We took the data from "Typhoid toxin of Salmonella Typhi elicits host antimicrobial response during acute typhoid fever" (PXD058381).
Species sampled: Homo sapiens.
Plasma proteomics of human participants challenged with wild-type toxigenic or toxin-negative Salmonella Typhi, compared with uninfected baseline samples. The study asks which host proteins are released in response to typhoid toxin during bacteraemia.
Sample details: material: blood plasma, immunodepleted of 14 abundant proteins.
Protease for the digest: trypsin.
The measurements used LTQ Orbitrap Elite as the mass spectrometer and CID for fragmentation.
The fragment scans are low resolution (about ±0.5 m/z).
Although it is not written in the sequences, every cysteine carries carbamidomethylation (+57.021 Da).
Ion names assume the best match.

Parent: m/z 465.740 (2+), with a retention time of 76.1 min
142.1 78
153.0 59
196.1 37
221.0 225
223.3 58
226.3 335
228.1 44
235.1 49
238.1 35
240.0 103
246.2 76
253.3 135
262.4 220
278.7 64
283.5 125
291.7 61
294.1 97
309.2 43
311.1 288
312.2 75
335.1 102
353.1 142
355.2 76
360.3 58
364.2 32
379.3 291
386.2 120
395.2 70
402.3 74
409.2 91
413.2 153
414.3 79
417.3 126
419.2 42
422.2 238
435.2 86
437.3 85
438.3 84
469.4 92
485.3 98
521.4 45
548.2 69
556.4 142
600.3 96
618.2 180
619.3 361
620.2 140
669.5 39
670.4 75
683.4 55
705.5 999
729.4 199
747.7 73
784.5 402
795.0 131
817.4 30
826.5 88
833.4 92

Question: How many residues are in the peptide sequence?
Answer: Its length is 8 residues.

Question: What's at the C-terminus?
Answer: The residue is lysine (K).

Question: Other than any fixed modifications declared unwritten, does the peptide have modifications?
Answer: No modifications to list.

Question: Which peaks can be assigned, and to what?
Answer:
226.3: b2
262.4: y2
386.2: b3
417.3: y7(2+)
485.3: b4
556.4: b5
669.5: b6
705.5: y6
784.5: b7
833.4: y7

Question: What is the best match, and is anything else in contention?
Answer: PQCVAIDK (very strong)

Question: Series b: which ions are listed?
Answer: b2, b3, b4, b5, b6 and b7.

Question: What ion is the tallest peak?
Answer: m/z: 705.5 | Ion: y6 | Description: the last 6 residues (CVAIDK), charge 1+

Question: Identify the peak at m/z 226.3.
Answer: The identity of the m/z 226.3 peak is b2: the first 2 residues (PQ), charge 1+.

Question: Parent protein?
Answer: Complement factor H (CFH, P08603), residues 742 to 749.